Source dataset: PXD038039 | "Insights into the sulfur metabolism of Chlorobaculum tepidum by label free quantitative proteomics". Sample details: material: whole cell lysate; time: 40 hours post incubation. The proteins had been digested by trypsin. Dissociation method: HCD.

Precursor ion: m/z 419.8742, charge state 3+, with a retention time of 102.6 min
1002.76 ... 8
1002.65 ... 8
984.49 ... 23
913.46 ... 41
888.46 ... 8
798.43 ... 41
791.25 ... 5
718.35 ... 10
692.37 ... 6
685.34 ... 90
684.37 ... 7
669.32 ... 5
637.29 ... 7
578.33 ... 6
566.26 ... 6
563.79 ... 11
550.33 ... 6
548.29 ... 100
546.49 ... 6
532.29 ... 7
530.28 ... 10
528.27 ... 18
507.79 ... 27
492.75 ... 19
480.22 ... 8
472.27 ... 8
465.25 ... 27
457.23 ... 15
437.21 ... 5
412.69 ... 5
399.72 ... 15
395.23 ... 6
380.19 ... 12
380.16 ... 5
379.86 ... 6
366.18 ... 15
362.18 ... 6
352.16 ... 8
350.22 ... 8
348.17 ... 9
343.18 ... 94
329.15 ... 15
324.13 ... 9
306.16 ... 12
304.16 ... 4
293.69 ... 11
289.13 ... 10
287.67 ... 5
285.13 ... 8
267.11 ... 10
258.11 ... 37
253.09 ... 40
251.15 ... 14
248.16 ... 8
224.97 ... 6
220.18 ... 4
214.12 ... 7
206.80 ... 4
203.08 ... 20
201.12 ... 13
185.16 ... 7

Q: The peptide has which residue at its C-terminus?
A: Residue: arginine (R).

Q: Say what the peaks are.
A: y2 +MR at 306.16 | y4 +EL at 548.29 | y5 +H at 685.34 | y5^2 at 343.18 | y6 +L at 798.43 | y6^2 at 399.72 | y7 +D at 913.46 | y7^2 at 457.23 | y8 +A at 984.49 | y8^2 at 492.75 | y9^2 +A at 528.27 | y10^2 +A at 563.79 | b2 +MA at 203.08 | y2-17 at 289.13 | y4-18 at 530.28 | int(AAA) at 214.12 | int(LH) at 251.15 | int(AAD) at 258.11 | int(HE) at 267.11 | int(AAAD) at 329.15 | int(LHE-18) at 362.18 | int(DLH) at 366.18 | int(LHE) at 380.19 | int(ADLH) at 437.21

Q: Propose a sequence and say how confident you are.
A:
- MAAADLHELMR (confidence 99%)
Likely interfering peptide: LVHDINPGLADHFTK (4+, m/z 419.97): y2 at 248.16 | b3 at 350.22 | y3 at 395.23 | b4 at 465.25 | y4 at 532.29 | b5 at 578.33 | b6 at 692.37 | y6 at 718.35 | y8 at 888.46